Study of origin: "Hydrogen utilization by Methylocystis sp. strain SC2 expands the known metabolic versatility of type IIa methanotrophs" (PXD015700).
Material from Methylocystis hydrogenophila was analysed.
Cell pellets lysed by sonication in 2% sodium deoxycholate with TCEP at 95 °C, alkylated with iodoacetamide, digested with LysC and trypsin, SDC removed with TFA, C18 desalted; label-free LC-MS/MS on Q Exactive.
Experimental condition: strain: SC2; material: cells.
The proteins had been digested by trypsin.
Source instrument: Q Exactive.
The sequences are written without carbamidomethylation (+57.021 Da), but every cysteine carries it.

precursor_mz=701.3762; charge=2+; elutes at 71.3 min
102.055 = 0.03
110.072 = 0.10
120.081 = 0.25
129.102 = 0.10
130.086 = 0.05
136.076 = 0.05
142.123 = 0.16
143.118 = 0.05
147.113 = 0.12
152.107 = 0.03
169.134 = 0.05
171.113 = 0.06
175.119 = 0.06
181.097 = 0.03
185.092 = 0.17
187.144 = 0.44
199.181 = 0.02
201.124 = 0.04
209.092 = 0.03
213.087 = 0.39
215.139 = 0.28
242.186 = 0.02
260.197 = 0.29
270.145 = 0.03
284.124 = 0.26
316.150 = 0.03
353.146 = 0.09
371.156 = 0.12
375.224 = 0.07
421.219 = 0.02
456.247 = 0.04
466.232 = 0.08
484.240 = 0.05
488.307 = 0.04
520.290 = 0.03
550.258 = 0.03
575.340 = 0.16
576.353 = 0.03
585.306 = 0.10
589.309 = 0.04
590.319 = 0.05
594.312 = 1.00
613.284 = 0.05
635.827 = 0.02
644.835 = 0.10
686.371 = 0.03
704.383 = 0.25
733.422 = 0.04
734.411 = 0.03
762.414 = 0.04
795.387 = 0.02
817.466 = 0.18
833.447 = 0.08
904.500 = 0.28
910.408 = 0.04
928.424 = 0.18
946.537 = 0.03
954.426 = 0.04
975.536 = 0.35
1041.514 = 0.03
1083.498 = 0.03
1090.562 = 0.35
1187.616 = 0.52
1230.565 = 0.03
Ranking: {"ITPDASIESLDLK": 0.99}
Chemical formula: C61H104N14O23
Calculated monoisotopic mass: 1400.7399 Da
Precursor mass error: -1.4 ppm
Neutral mass: 1400.738 Da
Order not fixed by the main ion series: none
Fragment ions: [(102.055, "imm E"), (129.102, "y1-H2O"), (130.086, "y1-NH3"), (147.113, "y1"), (185.092, "internal PD-CO"), (187.144, "a2"), (201.124, "internal SI"), (213.087, "internal PD"), (215.139, "b2"), (242.186, "y2-H2O"), (260.197, "y2"), (284.124, "internal PDA"), (316.150, "internal SLD"), (371.156, "internal PDAS"), (375.224, "y3"), (484.240, "internal PDASI"), (488.307, "y4"), (575.340, "y5"), (585.306, "y11-H2O^2+"), (594.312, "y11^2+"), (613.284, "internal PDASIE"), (635.827, "y12-H2O^2+"), (644.835, "y12^2+"), (686.371, "y6-H2O"), (704.383, "y6"), (817.466, "y7"), (904.500, "y8"), (975.536, "y9"), (1090.562, "y10"), (1187.616, "y11")]